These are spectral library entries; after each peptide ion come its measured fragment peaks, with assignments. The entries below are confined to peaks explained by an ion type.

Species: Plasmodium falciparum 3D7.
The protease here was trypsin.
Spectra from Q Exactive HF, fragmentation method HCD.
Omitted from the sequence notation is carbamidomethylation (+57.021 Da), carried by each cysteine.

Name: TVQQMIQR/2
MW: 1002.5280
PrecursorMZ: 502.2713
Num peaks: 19
72.081 69 imm(V)
74.061 11 a1
84.045 28 imm(Q-NH3)
86.097 100 imm(L/I)
101.071 39 imm(Q)
104.053 9 imm(M)
112.087 7 imm(R-NH3)
158.092 8 y1-NH3
173.128 88 a2
175.119 41 y1
183.113 11 b2-H2O
201.124 14 b2
286.149 11 y2-NH3
303.178 14 y2
416.260 10 y3
547.301 16 y4
675.363 17 y5
786.395 9 y6-NH3
803.417 25 y6
Confidence in the match: near certain

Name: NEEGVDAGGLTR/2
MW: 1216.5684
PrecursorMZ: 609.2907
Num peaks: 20
84.045 35 imm(E-H2O)
86.097 88 imm(L/I)
87.056 36 a1
88.040 30 imm(D)
102.055 65 imm(E)
158.092 13 y1-NH3
175.119 48 y1
216.098 69 a2
226.083 32 b2-H2O
227.066 18 b2-NH3
244.093 58 b2
259.141 19 y2-NH3
301.114 11 internal DAGG
373.136 12 b3
503.298 34 y5
574.332 100 y6
689.361 82 y7
845.451 62 y9
956.481 13 y10-H2O
974.489 43 y10
Confidence in the match: near certain

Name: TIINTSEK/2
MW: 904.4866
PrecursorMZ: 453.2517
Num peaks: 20
74.061 15 a1
84.045 17 imm(E-H2O)
84.081 57 imm(K-NH3)
86.097 100 imm(L/I)
87.056 5 imm(N)
102.056 14 imm(E)
129.102 78 y1-H2O
130.087 18 y1-NH3
147.113 24 y1
187.144 96 a2
197.128 4 b2-H2O
215.140 12 b2
258.145 5 y2-H2O
276.155 4 y2
345.178 4 y3-H2O
363.187 9 y3
464.235 8 y4
578.279 9 y5
674.338 3 y6-NH3
691.361 16 y6
Confidence in the match: near certain